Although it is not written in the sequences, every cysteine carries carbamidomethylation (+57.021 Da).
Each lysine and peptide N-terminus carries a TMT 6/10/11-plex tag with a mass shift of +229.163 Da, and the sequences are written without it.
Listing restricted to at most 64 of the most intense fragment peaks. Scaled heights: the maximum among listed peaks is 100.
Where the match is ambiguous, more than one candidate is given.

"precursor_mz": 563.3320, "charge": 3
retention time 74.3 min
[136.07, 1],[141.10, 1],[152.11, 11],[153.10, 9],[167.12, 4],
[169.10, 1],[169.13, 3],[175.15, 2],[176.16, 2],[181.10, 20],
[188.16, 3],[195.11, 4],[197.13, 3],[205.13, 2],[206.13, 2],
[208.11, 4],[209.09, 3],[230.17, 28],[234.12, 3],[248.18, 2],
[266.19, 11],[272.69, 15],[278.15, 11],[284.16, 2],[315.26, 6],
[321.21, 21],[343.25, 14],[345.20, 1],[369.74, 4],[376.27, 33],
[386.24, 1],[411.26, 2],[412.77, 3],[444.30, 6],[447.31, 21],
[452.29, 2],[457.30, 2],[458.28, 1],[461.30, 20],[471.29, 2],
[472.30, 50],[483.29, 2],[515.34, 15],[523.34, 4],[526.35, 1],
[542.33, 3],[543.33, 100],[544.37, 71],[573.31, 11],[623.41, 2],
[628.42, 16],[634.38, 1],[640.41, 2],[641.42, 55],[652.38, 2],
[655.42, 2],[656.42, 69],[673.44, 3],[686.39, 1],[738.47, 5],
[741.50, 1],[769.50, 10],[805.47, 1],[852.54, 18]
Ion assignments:
376.27: y1 +K
447.31: y2 +A
544.37: y3 +P
272.69: y3++
641.42: y4 +P
321.21: y4++
738.47: y5 +P
369.74: y5++
343.25: b1 +L
472.30: b2 +E
543.33: b3 +A
656.42: b4 +I
769.50: b5 +I
526.35: y3-H2O
623.41: y4-H2O
411.26: y6-H3PO4++
852.54: b6-H3PO4
315.26: a1
444.30: a2
515.34: a3
628.42: a4
741.50: a5
141.10: int PA-CO
167.12: int PP-CO
169.10: int PA
195.11: int PP
230.17: cleaved tag
Possible sequences:
#1 LEAIIT(ph)PPPAK - 99%
Calculated monoisotopic mass: 1686.9727 Da; Error: +0.9 ppm; Source protein: Core histone macro-H2A.1 (MACROH2A1, O75367); Residues: 124-134; Neutral mass: 1686.974 Da

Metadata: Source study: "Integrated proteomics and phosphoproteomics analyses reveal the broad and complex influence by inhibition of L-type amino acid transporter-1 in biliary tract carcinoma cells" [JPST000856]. Origin (species): Homo sapiens. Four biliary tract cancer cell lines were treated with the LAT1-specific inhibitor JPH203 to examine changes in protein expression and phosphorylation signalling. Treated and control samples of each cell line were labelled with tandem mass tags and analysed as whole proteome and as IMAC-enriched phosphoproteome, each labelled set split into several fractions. Recorded for this sample: strain: KKU-213; material: biliary tract cancer cells; extract: IMAC phosphopeptide enrichment. Proteins were subjected to digestion with trypsin. What were the spectra measured on? Q Exactive.